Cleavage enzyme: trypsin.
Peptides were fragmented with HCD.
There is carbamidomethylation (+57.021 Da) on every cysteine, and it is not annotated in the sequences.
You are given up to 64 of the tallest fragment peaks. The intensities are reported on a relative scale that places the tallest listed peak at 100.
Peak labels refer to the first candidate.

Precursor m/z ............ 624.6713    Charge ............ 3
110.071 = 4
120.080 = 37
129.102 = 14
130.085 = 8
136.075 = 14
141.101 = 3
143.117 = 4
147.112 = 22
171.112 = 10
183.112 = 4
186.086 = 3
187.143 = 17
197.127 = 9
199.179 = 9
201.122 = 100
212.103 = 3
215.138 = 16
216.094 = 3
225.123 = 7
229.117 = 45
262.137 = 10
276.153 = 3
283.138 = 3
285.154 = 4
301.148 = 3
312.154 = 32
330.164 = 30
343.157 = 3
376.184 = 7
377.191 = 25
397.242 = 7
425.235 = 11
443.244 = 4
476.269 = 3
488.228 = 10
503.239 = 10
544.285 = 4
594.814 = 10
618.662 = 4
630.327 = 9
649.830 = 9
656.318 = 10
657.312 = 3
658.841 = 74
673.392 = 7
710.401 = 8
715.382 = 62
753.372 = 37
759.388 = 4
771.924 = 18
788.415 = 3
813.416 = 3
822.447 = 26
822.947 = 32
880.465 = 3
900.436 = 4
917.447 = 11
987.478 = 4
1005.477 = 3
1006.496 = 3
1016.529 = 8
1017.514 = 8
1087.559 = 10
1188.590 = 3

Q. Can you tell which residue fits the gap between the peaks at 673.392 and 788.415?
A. Observed difference: 115.023. Matching residue: aspartate (D). Residue mass: 115.027.

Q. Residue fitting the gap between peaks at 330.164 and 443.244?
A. A gap of 113.080 fits leucine or isoleucine (L/I), residue mass 113.084.

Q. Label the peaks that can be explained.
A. 147.112 [y1] | 276.153 [y2] | 673.392 [y5] | 788.415 [y6] | 1016.529 [y8] | 1087.559 [y9] | 544.285 [y9++] | 594.814 [y10++] | 630.327 [y11++] | 658.841 [y12++] | 715.382 [y13++] | 771.924 [y14++] | 822.447 [y15++] | 229.117 [b2] | 330.164 [b3] | 443.244 [b4] | 129.102 [y1-H2O] | 130.085 [y1-NH3] | 900.436 [y7-NH3] | 649.830 [y12-H2O++] | 312.154 [b3-H2O] | 425.235 [b4-H2O] | 201.122 [a2] | 618.662 [precursor-H2O+++] | 143.117 [LG-CO internal] | 171.112 [LG internal] | 187.143 [LT-CO internal] | 197.127 [LT-H2O internal] | 215.138 [LT internal] | 301.148 [GATA internal] | 822.947 [y15++ M+1]

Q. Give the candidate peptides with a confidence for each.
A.
#1 DLTLLGATAVEDRLQEK (99%)